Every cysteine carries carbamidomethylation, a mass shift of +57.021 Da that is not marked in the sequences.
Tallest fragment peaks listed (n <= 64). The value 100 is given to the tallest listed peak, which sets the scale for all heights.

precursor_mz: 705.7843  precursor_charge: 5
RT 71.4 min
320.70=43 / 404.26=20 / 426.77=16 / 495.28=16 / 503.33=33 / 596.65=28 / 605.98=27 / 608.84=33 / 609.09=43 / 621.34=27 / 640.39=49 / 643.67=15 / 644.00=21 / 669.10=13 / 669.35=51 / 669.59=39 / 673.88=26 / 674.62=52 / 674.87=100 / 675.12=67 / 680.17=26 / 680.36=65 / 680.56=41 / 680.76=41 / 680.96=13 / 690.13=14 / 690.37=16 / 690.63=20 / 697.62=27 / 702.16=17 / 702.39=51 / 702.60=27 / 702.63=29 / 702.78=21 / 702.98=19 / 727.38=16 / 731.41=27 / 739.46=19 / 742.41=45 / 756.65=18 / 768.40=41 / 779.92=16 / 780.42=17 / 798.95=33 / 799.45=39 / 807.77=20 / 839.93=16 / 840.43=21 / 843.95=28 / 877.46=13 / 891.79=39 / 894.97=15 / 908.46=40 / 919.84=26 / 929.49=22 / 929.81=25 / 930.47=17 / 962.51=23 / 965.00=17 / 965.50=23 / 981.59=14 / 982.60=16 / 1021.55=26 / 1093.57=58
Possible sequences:
1. RYLTSFPIDDRVQSHILHLEHDLVHVTRK | near certain
Formula: C158H250N48O44 | Source protein: Major centromere autoantigen B (CENPB, P07199) | Residues: 556-584 | Neutral mass: 3523.885 Da | Residues the ladder does not order: R1-S5, P7-D9, D10-S14, L19-E20, H21-D22, T27-K29
Matched peaks:
320.70=43 y5^2+ / 404.26=20 y3 / 426.77=16 y7^2+ / 495.28=16 y12^3+ / 503.33=33 y4 / 596.65=28 ? / 605.98=27 b15^3+ / 608.84=33 ? / 609.09=43 ? / 621.34=27 b5 / 640.39=49 y5 / 643.67=15 b16^3+ / 644.00=21 b16^3+ iso1 / 669.10=13 ? / 669.35=51 ? / 669.59=39 ? / 673.88=26 y11^2+ / 674.62=52 ? / 674.87=100 ? / 675.12=67 ? / 680.17=26 ? / 680.36=65 ? / 680.56=41 ? / 680.76=41 ? / 680.96=13 ? / 690.13=14 ? / 690.37=16 ? / 690.63=20 ? / 697.62=27 ? / 702.16=17 ? / 702.39=51 precursor-17^5+ / 702.60=27 ? / 702.63=29 ? / 702.78=21 ? / 702.98=19 ? / 727.38=16 ? / 731.41=27 ? / 739.46=19 y6 / 742.41=45 y12^2+ / 756.65=18 ? / 768.40=41 b6 / 779.92=16 ? / 780.42=17 ? / 798.95=33 y13^2+ / 799.45=39 y13^2+ iso1 / 807.77=20 b20^3+ / 839.93=16 b14^2+ / 840.43=21 b14^2+ iso1 / 843.95=28 ? / 877.46=13 ? / 891.79=39 b22^3+ / 894.97=15 ? / 908.46=40 b15^2+ / 919.84=26 y23^3+ / 929.49=22 b23^3+ / 929.81=25 ? / 930.47=17 ? / 962.51=23 b24^3+ / 965.00=17 b16^2+ / 965.50=23 b16^2+ iso1 / 981.59=14 ? / 982.60=16 ? / 1021.55=26 b17^2+ / 1093.57=58 b9

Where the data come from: The origin of the sample is Homo sapiens. The sample: strain: U2OS; treatment: hydroxyurea; time: 2 h; extract: His10-SUMO-2 conjugate purification (denaturing). Digestion protease: trypsin. Peptide fragmentation: HCD.